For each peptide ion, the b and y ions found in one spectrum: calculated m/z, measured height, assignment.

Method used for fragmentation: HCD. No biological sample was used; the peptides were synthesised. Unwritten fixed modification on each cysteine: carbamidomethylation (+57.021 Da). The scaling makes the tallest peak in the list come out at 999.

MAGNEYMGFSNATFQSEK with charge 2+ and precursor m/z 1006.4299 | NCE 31
    147.11/125 = y1
    203.08/223 = b2
    260.11/110 = b3
    276.16/43 = y2
    363.19/417 = y3
    374.15/197 = b4
    491.25/333 = y4
    503.19/283 = b5
    638.31/406 = y5
    666.26/186 = b6
    739.36/393 = y6
    797.30/61 = b7
    810.40/222 = y7
    854.32/27 = b8
    924.44/220 = y8
    1001.39/20 = b9
    1011.47/645 = y9
    1158.54/241 = y10
    1215.56/999 = y11
    1346.60/481 = y12
    1509.67/203 = y13
    1521.61/19 = b14
    1638.71/20 = y14

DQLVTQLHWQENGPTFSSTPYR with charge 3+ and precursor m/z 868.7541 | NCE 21
    175.12/110 = y1
    244.09/999 = b2
    357.18/647 = b3
    435.24/195 = y3
    456.25/366 = b4
    528.26/352 = y9^2
    536.28/64 = y4
    556.77/158 = y10^2
    557.29/91 = b5
    613.79/112 = y11^2
    623.31/148 = y5
    689.84/71 = b11^2
    710.35/373 = y6
    746.86/57 = b12^2
    775.37/233 = b13^2
    857.42/528 = y7
    874.42/53 = b15^2
    903.91/137 = y15^2
    960.46/143 = y16^2
    1024.48/155 = y17^2
    1055.52/281 = y9
    1075.01/939 = y18^2
    1112.54/209 = y10
    1124.54/572 = y19^2
    1181.08/639 = y20^2
    1226.58/99 = y11
    1492.72/80 = b12
    1549.74/98 = b13

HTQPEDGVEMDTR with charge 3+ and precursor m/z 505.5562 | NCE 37
    175.12/161 = y1
    239.11/120 = b2
    276.17/999 = y2
    367.17/376 = b3
    383.16/29 = b7^2
    391.19/202 = y3
    522.23/217 = y4
    593.27/71 = b5
    651.28/587 = y5
    765.32/211 = b7
    807.37/94 = y7
    864.38/36 = b8
    922.39/60 = y8

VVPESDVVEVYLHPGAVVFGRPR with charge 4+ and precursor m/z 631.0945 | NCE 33
    175.12/44 = y1
    199.14/222 = b2
    272.17/36 = y2
    352.54/36 = y10^3
    398.23/120 = y11^3
    479.78/46 = y9^2
    490.28/81 = y13^3
    523.30/57 = y14^3
    528.31/999 = y10^2
    566.31/53 = y15^3
    596.84/385 = y11^2
    599.34/154 = y16^3
    627.30/90 = b6
    632.36/98 = y17^3
    632.36/98 = y5
    653.38/302 = y12^2
    670.70/17 = y18^3
    699.71/128 = y19^3
    734.91/555 = y13^2
    775.08/232 = y21^3
    784.45/368 = y14^2
    848.97/558 = y15^2
    898.50/442 = y16^2
    948.04/111 = y17^2
    1005.55/80 = y18^2
    1049.07/212 = y19^2
    1055.61/79 = y10
    1113.59/65 = y20^2

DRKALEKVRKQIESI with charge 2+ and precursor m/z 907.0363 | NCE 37
    219.13/42 = y2
    272.14/131 = b2
    400.23/60 = b3
    584.35/42 = b5
    612.88/119 = b10^2
    676.91/46 = b11^2
    713.39/140 = b6
    717.41/88 = y6
    733.45/53 = b12^2
    771.47/75 = y13^2
    797.97/249 = b13^2
    841.49/212 = b7
    849.52/999 = y14^2
    873.52/61 = y7
    1100.68/177 = y9
    1229.72/45 = y10
    1342.81/62 = y11
    1413.84/83 = y12
    1541.94/68 = y13

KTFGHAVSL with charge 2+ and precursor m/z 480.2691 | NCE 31
    110.07/111 = immonium H
    132.10/316 = y1
    219.13/999 = y2
    230.15/43 = b2
    286.15/839 = b5^2
    318.20/33 = y3
    321.67/772 = b6^2
    371.21/205 = b7^2
    377.22/9 = b3
    389.24/10 = y4
    414.72/167 = b8^2
    416.22/19 = y8^2
    434.24/41 = b4
    526.30/86 = y5
    571.30/474 = b5
    583.32/52 = y6
    642.34/559 = b6
    730.39/115 = y7
    741.40/326 = b7
    828.44/88 = b8
    831.44/151 = y8

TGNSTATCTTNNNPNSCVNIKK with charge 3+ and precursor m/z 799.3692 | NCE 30
    147.11/122 = y1
    159.08/355 = b2
    273.12/358 = b3
    275.21/312 = y2
    360.15/241 = b4
    388.29/90 = y3
    461.20/69 = b5
    502.33/216 = y4
    530.28/622 = y9^2
    532.24/58 = b6
    587.31/83 = y10^2
    601.40/87 = y5
    633.28/51 = b7
    644.33/47 = y11^2
    701.35/85 = y12^2
    751.87/131 = y13^2
    761.43/134 = y6
    802.40/238 = y14^2
    848.47/231 = y7
    882.41/397 = y15^2
    932.94/739 = y16^2
    962.51/130 = y8
    968.45/719 = y17^2
    1018.98/515 = y18^2
    1059.56/999 = y9
    1062.49/379 = y19^2
    1119.52/129 = y20^2
    1148.03/62 = y21^2
    1173.60/205 = y10
    1223.50/40 = b12
    1287.65/126 = y11
    1337.54/50 = b13
    1401.69/95 = y12
    1502.74/69 = y13

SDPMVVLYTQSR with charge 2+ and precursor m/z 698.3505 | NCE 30
    175.12/33 = y1
    203.07/34 = b2
    262.15/32 = y2
    300.12/133 = b3
    390.21/53 = y3
    431.16/167 = b4
    491.26/167 = y4
    530.23/187 = b5
    597.32/139 = y10^2
    629.30/93 = b6
    654.32/460 = y5
    742.38/30 = b7
    767.40/606 = y6
    866.47/999 = y7
    905.44/9 = b8
    965.54/470 = y8
    1096.58/136 = y9
    1193.63/67 = y10

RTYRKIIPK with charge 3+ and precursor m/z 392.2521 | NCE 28
    147.11/77 = y1
    244.17/300 = y2
    289.16/39 = b4^2
    353.21/118 = b5^2
    357.25/11 = y3
    409.75/299 = b6^2
    466.30/999 = b7^2
    509.82/11 = y8^2
    514.82/57 = b8^2
    577.32/12 = b4
    818.50/22 = b6

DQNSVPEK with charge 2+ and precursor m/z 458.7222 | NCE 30
    147.11/101 = y1
    244.09/281 = b2
    276.16/59 = y2
    358.14/28 = b3
    373.21/999 = y3
    445.17/23 = b4
    472.28/98 = y4
    559.31/152 = y5
    673.35/417 = y6

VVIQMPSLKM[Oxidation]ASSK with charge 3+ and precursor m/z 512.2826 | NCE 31
    147.11/62 = y1
    199.14/543 = b2
    234.14/47 = y2
    312.23/33 = b3
    321.18/23 = y3
    334.18/7 = y6^2
    392.21/27 = y4
    434.23/34 = y8^2
    440.29/16 = b4
    482.76/447 = y9^2
    539.25/76 = y5
    548.28/561 = y10^2
    612.31/285 = y11^2
    667.34/63 = y6
    668.85/999 = y12^2
    694.87/8 = b13^2
    718.39/211 = y13^2
    755.41/8 = b7
    780.43/41 = y7
    867.46/65 = y8
    964.51/757 = y9
    1095.55/251 = y10
    1223.61/16 = y11

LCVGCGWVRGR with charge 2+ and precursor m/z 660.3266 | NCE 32
    175.12/274 = y1
    232.14/272 = y2
    274.12/999 = b2
    365.71/56 = y6^2
    373.19/130 = b3
    388.24/38 = y3
    430.21/44 = b4
    474.24/97 = y8^2
    487.31/40 = y4
    523.77/320 = y9^2
    603.78/470 = y10^2
    673.39/48 = y5
    730.41/79 = y6
    833.34/31 = b7
    890.44/133 = y7
    932.41/28 = b8
    947.46/205 = y8
    1046.53/121 = y9
    1088.51/79 = b9
    1145.53/80 = b10
    1206.56/23 = y10

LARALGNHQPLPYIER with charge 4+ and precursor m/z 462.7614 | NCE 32
    175.12/101 = y1
    185.13/5 = b2
    209.13/3 = y3^2
    263.18/3 = b5^2
    304.16/70 = y2
    321.18/130 = b9^3
    339.18/105 = y5^2
    341.23/6 = b3
    353.53/12 = b10^3
    412.27/6 = b4
    417.24/366 = b8^2
    417.25/366 = y3
    481.27/999 = b9^2
    525.35/8 = b5
    529.80/224 = b10^2
    580.31/210 = y4
    586.34/161 = b11^2
    662.34/3 = y11^2
    677.36/689 = y5
    696.42/58 = b7
    716.40/7 = b13^2
    790.45/3 = y6
    833.47/92 = b8
    887.50/7 = y7
    961.53/30 = b9

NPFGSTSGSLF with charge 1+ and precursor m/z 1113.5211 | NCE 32
    212.10/468 = b2
    279.17/131 = y2
    359.17/999 = b3
    416.19/666 = b4
    503.22/479 = b5
    604.27/221 = b6
    611.30/106 = y6
    691.30/181 = b7
    748.33/183 = b8
    755.36/111 = y8
    835.36/282 = b9
    902.43/97 = y9
    948.44/145 = b10
    999.48/605 = y10